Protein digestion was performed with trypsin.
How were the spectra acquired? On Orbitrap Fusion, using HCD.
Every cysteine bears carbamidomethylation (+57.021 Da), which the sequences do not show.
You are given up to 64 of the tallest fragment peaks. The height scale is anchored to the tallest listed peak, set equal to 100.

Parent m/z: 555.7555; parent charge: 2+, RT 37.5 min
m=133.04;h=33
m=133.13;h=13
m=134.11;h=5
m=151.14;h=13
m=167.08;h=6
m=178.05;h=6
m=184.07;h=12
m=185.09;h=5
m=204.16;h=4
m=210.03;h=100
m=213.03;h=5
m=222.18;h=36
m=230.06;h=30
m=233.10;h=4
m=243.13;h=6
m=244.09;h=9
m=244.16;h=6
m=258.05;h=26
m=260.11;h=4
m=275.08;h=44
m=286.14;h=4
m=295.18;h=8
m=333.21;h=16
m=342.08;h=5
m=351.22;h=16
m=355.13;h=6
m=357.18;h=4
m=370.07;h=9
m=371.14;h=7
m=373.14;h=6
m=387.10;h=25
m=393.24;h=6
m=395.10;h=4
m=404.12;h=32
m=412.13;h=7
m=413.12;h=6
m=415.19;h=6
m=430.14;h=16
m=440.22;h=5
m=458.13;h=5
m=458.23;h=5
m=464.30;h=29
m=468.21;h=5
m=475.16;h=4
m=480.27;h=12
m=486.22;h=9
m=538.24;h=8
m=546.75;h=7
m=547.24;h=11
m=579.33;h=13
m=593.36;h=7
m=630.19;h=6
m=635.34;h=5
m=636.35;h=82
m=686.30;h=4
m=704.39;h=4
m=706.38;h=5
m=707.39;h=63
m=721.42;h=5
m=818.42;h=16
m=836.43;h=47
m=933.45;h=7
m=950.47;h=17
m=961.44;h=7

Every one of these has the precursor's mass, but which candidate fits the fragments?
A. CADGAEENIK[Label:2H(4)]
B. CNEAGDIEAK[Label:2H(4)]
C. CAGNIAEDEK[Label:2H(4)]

(B)

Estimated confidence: 0.99
Ions assigned: 151.14 = y1 +K[Label:2H(4)] | 222.18 = y2 +A | 351.22 = y3 +E | 464.30 = y4 +I | 579.33 = y5 +D | 636.35 = y6 +G | 707.39 = y7 +A | 836.43 = y8 +E | 950.47 = y9 +N | 275.08 = b2 +CN | 404.12 = b3 +E | 475.16 = b4 +A | 133.13 = y1-H2O | 134.11 = y1-NH3 | 204.16 = y2-H2O | 333.21 = y3-H2O | 818.42 = y8-H2O | 933.45 = y9-NH3 | 258.05 = b2-NH3 | 387.10 = b3-NH3 | 458.13 = b4-NH3 | 630.19 = b6-NH3 | 133.04 = a1 | 546.75 = p-H2O^2 | 547.24 = p-NH3^2 | 243.13 = int. IE | 244.09 = int. NE | 286.14 = int. GDI | 357.18 = int. AGDI | 373.14 = int. EAGD | 415.19 = int. GDIE